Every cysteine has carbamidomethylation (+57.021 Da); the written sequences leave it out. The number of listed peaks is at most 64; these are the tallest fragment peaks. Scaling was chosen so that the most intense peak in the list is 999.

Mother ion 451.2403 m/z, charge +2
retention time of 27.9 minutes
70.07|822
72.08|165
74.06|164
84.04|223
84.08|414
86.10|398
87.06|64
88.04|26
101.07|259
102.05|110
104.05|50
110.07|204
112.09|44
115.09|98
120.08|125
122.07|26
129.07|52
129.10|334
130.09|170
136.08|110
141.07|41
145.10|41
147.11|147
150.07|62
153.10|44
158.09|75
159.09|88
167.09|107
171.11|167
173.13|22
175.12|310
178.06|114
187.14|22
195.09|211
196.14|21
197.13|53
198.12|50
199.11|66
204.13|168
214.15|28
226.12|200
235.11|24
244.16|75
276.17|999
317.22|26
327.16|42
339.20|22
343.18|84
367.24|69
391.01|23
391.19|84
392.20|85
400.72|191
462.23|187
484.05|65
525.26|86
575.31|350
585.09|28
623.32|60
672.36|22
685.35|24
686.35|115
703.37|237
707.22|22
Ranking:
  TPQLADTR, firm, 99%
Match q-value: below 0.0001
Explained peaks:
immonium P	70.07
a1	74.06
immonium Q-NH3	84.04
immonium L/I	86.10
immonium D	88.04
immonium Q	101.07
immonium R-NH3	112.09
y1-NH3	158.09
a2	171.11
y1	175.12
internal PQ-CO	198.12
b2	199.11
internal PQ	226.12
y2	276.17
b3	327.16
internal PQL	339.20
y6-H2O 2+	343.18
y3	391.19
y7-NH3 2+	392.20
y7 2+	400.72
y4	462.23
internal PQLAD	525.26
y5	575.31
y6-H2O	685.35
y6-NH3	686.35
y6	703.37

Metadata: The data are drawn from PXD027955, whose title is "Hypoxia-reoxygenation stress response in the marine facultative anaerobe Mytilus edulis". The sample under study is from Mytilus edulis. Conditions of this sample: material: digestive gland mitochondria; extract: phosphoprotein enrichment; treatment: hypoxia-reoxygenation (10 min anoxia, 15 min reoxygenation). The digesting enzyme was trypsin. These spectra were measured on Q Exactive.